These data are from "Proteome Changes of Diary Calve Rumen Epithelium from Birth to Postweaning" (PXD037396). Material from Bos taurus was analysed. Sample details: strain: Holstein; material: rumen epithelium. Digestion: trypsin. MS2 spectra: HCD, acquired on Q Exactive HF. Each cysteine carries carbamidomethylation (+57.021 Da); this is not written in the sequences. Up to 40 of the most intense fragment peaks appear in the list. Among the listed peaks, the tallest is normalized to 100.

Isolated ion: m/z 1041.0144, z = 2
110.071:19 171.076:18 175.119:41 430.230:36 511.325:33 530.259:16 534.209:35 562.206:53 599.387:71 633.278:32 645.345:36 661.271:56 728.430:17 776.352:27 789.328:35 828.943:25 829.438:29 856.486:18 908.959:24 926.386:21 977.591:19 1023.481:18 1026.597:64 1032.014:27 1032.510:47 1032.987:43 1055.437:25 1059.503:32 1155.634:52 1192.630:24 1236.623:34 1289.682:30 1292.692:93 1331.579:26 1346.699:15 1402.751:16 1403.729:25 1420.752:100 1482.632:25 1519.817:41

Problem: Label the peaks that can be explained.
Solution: 110.071 -> Imm-H, 175.119 -> y_1, 534.209 -> a_4, 562.206 -> b_4, 599.387 -> y_5, 633.278 -> a_5, 661.271 -> b_5, 728.430 -> y_6, 789.328 -> b_6, 828.943 -> y_14^2+, 829.438 -> y_14^2+ 13C, 856.486 -> y_7, 908.959 -> y_15^2+, 926.386 -> b_7, 1026.597 -> y_9, 1032.014 -> precursor-H2O^2+, 1032.510 -> precursor-H2O^2+ 13C, 1055.437 -> b_8, 1155.634 -> y_10, 1292.692 -> y_11, 1402.751 -> y_12-H2O, 1403.729 -> y_12-NH3, 1420.752 -> y_12, 1482.632 -> b_12, 1519.817 -> y_13

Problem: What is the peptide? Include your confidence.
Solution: YTCHVQHEGLQEPLTLR, probability 99%